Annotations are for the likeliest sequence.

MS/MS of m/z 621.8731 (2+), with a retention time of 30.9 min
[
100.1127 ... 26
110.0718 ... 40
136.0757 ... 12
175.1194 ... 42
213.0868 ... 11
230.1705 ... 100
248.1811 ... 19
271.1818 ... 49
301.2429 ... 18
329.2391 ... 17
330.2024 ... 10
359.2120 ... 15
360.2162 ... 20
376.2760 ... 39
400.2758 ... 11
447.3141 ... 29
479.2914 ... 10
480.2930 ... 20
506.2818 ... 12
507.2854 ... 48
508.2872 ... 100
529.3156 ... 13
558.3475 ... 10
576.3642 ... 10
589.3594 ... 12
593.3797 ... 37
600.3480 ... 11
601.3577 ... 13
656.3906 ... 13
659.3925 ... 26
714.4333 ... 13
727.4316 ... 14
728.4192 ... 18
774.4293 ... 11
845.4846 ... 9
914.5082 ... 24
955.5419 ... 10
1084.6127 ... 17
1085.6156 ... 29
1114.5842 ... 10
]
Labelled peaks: y(1) = 175.1194, whole tag = 230.1705, a(1) = 301.2429, b(1) = 329.2391, b(2) = 400.2758, b(3) = 529.3156, y(7) = 714.4333, b(5) = 728.4192, y(9) = 914.5082, b(8) = 955.5419
ID: [TMT6plex]-VAEAQLGGLR
Confidence: confident, 99%
Competing matches: none
Elemental formula: C51[13C]4H96N15[15N]O16 | Monoisotopic mass: 1241.7295 Da | Error: +1.7 ppm | Backbone bonds with an ion: 6 of 9 | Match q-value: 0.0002 | Protein's organism: Rattus norvegicus | Observed mass: 1241.732 Da

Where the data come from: The sample was obtained from Rattus norvegicus. Proteolysis was carried out with trypsin. Tandem mass spectra were obtained on Q Exactive HF by means of HCD fragmentation.